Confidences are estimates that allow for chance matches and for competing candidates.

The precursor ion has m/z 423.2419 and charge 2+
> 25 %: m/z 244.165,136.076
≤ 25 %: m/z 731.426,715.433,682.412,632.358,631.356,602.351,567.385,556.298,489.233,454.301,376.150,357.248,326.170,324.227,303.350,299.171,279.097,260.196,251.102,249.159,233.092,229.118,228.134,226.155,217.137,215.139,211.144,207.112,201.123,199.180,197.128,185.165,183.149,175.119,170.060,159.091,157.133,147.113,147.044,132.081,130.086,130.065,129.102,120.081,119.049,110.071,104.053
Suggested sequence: YDIPIPK, 0.55; else YDLPIPK, 0.45
The sequence fits with Ile and with Leu.
Ion assignments, assuming the first: 129.102: y1-H2O, 130.086: y1-NH3, 136.076: immonium Y, 147.113: y1, 183.149: internal IP-CO, 201.123: internal DI-CO, 211.144: internal IP, 226.155: y2-H2O, 229.118: internal DI, 244.165: y2, 251.102: a2, 279.097: b2, 324.227: internal IPI, 326.170: internal DIP, 357.248: y3, 454.301: y4, 489.233: b4, 567.385: y5, 682.412: y6

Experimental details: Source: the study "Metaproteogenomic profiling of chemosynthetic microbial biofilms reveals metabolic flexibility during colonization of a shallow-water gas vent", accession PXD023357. Conditions of this sample: organism: microbial mat metagenome (Epsilon- and Gammaproteobacteria); material: filamentous microbial biofilm; setting: shallow-water marine gas vent, about 3 m depth; extract: total protein, Laemmli buffer and urea, in-gel trypsin digest; method: label-free nanoLC-MS/MS, C18, Q Exactive HF, data-dependent acquisition. Protein digestion was performed with trypsin.